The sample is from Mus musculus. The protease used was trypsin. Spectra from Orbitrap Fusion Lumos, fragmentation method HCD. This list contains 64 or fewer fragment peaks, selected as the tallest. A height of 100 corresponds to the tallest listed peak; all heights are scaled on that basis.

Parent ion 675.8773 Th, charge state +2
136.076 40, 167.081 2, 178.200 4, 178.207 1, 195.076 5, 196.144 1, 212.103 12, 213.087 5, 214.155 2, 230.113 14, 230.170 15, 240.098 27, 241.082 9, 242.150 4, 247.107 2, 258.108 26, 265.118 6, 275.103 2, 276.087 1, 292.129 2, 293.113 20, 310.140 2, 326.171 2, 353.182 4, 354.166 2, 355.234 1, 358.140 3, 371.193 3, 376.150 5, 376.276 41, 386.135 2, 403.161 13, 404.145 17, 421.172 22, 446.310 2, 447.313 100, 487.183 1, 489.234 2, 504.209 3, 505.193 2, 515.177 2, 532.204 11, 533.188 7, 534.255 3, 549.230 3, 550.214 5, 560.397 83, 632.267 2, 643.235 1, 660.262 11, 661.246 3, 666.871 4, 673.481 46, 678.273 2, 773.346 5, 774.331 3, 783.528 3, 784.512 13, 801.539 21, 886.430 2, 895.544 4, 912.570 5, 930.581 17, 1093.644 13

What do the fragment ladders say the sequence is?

The precursor at m/z 675.8773 with charge 2+ has a neutral mass of 1349.740 Da.

The y series goes from the C-terminus, and its starting value is water plus a proton (19.018):
y1 376.276: +357.258 = K(+229.16)
y2 447.313: +71.037 = A
y3 560.397: +113.084 = L/I
y4 673.481: +113.084 = L/I
y5 801.539: +128.058 = Q
y6 930.581: +129.042 = E
y7 1093.644: +163.063 = Y
MH+ minus the last y ion: 257.10 = a gap that could be A + W, or C(+57.02) + P, or E + Q

b ladder, starting at 1.007 for a proton, read from the N-terminus:
b2 258.108: +257.101 = a gap that could be A + W, or C(+57.02) + P, or E + Q
b3 421.172: +163.064 = Y
b4 550.214: +129.042 = E
b5 678.273: +128.059 = Q

Putting the steps together: [gap 257.101]YEQLLAK(tmt). This is not a full sequence. I and L are not distinguished.

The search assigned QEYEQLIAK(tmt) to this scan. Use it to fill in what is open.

257.101: QE, 257.101 by calculation
The whole peptide comes to 1349.739 Da, against 1349.740 measured.

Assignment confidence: 99%
Interpreted peaks: 136.076 is immonium Y, 214.155 is internal QL-28, 230.113 is a2, 230.170 is cleaved tag, 240.098 is b2-18, 241.082 is b2-17, 242.150 is internal QL, 258.108 is b2, 265.118 is internal EY-28, 275.103 is internal EY-18, 293.113 is internal EY, 353.182 is internal EQL-18, 355.234 is internal QLI, 371.193 is internal EQL, 376.276 is y1, 403.161 is b3-18, 404.145 is b3-17, 421.172 is b3, 447.313 is y2, 532.204 is b4-18, 533.188 is b4-17, 534.255 is internal YEQL, 550.214 is b4, 560.397 is y3, 660.262 is b5-18, 661.246 is b5-17, 666.871 is parent-18^2, 673.481 is y4, 678.273 is b5, 773.346 is b6-18, 774.331 is b6-17, 784.512 is y5-17, 801.539 is y5, 886.430 is b7-18, 912.570 is y6-18, 930.581 is y6, 1093.644 is y7